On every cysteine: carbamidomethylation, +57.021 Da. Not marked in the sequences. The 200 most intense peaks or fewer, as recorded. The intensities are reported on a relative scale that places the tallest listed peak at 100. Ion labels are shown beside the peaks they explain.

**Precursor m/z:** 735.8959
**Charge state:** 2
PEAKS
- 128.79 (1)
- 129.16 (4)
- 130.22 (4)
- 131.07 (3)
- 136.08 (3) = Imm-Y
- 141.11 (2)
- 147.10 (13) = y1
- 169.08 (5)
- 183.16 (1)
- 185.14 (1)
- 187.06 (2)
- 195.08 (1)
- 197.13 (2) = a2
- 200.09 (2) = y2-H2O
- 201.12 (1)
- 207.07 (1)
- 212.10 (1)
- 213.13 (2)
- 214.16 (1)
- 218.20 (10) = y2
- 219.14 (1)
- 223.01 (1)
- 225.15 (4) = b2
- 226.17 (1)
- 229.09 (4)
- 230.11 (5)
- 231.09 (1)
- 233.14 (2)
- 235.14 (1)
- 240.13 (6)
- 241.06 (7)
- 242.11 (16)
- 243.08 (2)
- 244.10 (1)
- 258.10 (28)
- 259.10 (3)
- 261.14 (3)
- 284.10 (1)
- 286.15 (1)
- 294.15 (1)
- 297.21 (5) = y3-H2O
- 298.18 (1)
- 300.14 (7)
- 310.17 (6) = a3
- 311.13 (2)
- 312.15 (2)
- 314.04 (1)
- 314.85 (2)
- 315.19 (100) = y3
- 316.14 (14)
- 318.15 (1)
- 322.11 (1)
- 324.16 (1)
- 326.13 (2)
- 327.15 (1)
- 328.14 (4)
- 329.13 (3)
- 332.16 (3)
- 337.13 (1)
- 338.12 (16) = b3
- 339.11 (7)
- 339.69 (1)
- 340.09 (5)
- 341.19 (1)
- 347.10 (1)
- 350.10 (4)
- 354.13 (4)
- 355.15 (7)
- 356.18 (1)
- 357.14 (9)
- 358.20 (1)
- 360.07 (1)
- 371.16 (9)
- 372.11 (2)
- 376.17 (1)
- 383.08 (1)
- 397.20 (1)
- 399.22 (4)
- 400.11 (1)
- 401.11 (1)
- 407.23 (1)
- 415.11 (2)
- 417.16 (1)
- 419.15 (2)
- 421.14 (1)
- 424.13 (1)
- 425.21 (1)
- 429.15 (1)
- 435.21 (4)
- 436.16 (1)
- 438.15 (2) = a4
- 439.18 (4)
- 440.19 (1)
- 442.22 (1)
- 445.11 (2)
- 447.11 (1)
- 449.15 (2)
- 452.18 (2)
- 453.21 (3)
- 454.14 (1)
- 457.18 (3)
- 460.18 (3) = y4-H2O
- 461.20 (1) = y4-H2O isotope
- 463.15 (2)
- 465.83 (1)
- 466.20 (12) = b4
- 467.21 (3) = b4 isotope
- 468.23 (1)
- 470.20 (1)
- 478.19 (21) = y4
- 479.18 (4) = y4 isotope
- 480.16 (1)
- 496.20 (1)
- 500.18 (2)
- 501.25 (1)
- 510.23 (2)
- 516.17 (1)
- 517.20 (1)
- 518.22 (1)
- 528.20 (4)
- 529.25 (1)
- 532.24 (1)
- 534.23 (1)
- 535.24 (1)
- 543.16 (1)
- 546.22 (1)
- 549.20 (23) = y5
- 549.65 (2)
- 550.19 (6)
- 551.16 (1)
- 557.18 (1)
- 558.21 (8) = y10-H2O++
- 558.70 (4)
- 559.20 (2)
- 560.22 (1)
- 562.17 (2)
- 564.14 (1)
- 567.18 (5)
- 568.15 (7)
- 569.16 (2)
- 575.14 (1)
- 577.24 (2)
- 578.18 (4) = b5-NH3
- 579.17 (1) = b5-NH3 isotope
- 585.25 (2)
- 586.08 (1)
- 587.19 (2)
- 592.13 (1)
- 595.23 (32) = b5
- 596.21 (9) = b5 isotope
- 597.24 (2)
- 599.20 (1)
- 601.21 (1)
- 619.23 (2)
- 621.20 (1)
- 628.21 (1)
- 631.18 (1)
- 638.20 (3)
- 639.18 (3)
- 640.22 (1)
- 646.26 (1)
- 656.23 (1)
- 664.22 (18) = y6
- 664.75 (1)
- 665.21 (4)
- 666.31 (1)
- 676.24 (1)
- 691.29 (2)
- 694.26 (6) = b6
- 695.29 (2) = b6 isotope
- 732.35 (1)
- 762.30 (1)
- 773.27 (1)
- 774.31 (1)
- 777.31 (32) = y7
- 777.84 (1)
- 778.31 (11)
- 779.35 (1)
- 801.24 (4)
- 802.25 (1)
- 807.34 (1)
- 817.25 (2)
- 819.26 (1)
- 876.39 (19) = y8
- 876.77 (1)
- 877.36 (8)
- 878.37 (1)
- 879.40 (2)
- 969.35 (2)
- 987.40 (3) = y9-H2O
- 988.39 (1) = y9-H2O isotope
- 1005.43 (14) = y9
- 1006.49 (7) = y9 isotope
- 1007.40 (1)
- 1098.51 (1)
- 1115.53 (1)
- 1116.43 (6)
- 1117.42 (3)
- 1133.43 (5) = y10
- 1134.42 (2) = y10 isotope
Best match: [-17.0265]-QLIQEVLDAYPAK
How sure: 0.99
Modified residues: cyclisation to pyroglutamate on the N-terminus | Elemental formula: C68H107N15O21 | Error: +0.4 ppm | Cleavages seen: 11 of 12 | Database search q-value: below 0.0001 | Measured neutral mass: 1469.777 Da

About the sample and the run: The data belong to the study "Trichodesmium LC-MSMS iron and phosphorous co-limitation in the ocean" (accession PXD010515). Sample origin: Trichodesmium erythraeum IMS101. Proteins were proteolysed with trypsin. The experiment used Orbitrap Fusion as its mass spectrometer. Fragment tolerance: 0.5 m/z.